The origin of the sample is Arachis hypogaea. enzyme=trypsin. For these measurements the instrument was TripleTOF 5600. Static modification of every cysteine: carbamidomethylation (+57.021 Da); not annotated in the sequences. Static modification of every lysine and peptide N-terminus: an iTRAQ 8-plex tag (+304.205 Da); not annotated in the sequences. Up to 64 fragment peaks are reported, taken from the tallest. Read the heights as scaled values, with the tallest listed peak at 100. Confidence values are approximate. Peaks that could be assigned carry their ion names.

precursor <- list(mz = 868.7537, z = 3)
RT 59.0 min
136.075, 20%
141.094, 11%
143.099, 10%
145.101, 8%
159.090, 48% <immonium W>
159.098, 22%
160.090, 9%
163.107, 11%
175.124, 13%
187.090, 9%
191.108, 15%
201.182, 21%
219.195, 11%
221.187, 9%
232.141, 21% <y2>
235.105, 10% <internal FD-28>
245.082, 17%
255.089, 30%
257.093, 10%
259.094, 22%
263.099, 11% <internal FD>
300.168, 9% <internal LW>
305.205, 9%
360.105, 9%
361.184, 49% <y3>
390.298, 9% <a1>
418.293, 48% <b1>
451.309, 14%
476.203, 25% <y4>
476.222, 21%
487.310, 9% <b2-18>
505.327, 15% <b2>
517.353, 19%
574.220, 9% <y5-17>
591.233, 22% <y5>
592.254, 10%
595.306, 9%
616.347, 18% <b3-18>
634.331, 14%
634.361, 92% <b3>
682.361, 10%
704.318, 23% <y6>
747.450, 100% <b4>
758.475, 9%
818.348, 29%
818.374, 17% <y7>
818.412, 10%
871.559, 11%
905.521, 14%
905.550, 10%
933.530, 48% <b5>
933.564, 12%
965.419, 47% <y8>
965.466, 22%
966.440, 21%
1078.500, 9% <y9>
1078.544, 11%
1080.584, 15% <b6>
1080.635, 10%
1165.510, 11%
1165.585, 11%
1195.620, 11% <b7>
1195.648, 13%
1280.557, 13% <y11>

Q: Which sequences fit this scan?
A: LSELWFDEDSLFNLDDEGR
Confidence in the match: near certain, 99%

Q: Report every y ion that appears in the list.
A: y2, y3, y4, y5, y6, y7, y8, y9 and y11.

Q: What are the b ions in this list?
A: b1, b2, b3, b4, b5, b6 and b7.